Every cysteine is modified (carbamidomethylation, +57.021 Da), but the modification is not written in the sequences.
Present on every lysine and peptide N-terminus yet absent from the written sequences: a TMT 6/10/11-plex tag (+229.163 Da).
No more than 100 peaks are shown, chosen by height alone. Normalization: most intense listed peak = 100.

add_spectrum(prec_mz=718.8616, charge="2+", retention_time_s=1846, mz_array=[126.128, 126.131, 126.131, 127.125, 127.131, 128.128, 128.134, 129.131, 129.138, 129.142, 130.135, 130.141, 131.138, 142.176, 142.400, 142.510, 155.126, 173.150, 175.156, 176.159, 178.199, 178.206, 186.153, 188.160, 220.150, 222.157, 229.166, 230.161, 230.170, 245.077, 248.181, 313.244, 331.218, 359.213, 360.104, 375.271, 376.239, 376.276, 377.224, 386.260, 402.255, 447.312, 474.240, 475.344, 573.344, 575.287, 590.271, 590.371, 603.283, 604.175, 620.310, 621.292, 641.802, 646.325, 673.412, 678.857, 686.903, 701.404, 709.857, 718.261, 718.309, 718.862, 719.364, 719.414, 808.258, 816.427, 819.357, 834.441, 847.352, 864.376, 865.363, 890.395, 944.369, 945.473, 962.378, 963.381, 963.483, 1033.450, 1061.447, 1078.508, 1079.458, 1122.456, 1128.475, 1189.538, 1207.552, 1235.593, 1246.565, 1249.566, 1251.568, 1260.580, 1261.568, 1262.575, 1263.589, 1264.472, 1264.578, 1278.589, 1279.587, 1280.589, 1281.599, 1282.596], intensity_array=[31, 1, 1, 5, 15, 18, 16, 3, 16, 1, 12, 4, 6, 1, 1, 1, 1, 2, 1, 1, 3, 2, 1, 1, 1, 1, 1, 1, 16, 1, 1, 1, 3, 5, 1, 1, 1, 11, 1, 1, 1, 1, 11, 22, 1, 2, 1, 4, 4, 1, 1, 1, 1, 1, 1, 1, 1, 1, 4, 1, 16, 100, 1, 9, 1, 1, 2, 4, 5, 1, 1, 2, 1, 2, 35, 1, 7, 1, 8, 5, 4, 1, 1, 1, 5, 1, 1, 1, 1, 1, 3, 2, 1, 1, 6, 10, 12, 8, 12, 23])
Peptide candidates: {"EDEDEDVK": "99%"}
Calculated monoisotopic mass: 1435.7084 Da
Matched intensity: 72%
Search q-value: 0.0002
Measured neutral mass: 1435.709 Da
Identified fragments: 126.128 reporter ion, 126.131 reporter ion, 126.131 reporter ion, 127.125 reporter ion, 127.131 reporter ion, 128.128 reporter ion, 128.134 reporter ion, 129.131 reporter ion, 129.138 reporter ion, 129.142 reporter ion, 130.135 reporter ion, 130.141 reporter ion, 131.138 reporter ion, 230.170 intact tag, 245.077 internal-DE, 331.218 a1+, 359.213 b1+, 360.104 internal-DED, 376.276 y1+, 474.240 b2+, 475.344 y2+, 573.344 y3-NH3+, 575.287 a3+, 590.371 y3+, 603.283 b3+, 701.404 y4-H2O+, 709.857 p-H2O++, 718.862 p++, 719.364 p++ isotope, 816.427 y5-H2O+, 819.357 a5+, 834.441 y5+, 847.352 b5+, 944.369 b6-H2O+, 945.473 y6-H2O+, 962.378 b6+, 963.381 b6+ isotope, 963.483 y6+, 1033.450 a7+, 1061.447 b7+, 1078.508 y7+

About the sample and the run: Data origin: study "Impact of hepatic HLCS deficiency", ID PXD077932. Taxonomy: Mus musculus. Recorded for this sample: run type: fraction series; material: liver; genotype: Hlcs floxed; time: 24 h fasted; tmt mix: eGFP-injected control and iCre-injected Hlcs liver knockout; fraction: 24. Protease for the digest: trypsin. Spectra were recorded on Orbitrap Fusion Lumos using HCD fragmentation.